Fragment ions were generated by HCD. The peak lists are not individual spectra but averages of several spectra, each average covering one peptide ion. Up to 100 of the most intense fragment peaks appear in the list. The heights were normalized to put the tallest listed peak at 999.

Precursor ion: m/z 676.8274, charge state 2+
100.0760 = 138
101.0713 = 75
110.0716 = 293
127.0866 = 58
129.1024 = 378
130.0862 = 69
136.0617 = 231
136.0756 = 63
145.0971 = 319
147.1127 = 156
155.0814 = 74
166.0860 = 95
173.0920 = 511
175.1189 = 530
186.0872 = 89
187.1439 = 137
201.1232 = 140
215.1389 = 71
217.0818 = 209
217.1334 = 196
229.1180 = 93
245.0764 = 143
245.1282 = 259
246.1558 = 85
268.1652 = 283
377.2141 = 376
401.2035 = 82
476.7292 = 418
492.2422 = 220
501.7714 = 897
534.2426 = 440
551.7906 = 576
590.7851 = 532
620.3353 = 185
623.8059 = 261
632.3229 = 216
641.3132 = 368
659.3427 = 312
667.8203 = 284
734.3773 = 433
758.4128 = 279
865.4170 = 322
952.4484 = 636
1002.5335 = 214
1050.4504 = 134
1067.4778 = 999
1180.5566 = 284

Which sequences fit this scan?
ATIDSMNKDTTR - 99%

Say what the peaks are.
y1 +R (175.12); y3 +TT (377.21); y4 +D (492.24); y5 +K (620.34); y6 +N (734.38); y7 +M (865.42); y8 +S (952.45); y8++ (476.73); y9 +D (1067.48); y9++ (534.24); y10 +I (1180.56); y10++ (590.79); y11++ +T (641.31); b2 +AT (173.09); b4 +ID (401.20); y9-NH3 (1050.45); b2-H2O (155.08); b3-H2O (268.17); a2 (145.10); p-H2O++ (667.82); int. TI-CO (187.14); int. ID-CO (201.12); int. TI (215.14); int. DT (217.08); int. ID (229.12)

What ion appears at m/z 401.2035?
The signal at m/z 401.2035 is annotated b4: the first 4 residues (ATID), charge 1+.

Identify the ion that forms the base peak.
m/z 1067.4778 = y9; the last 9 residues (DSMNKDTTR), charge 1+.

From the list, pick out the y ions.
y1, y3, y4, y5, y6, y7, y8, y9, y10 and y11.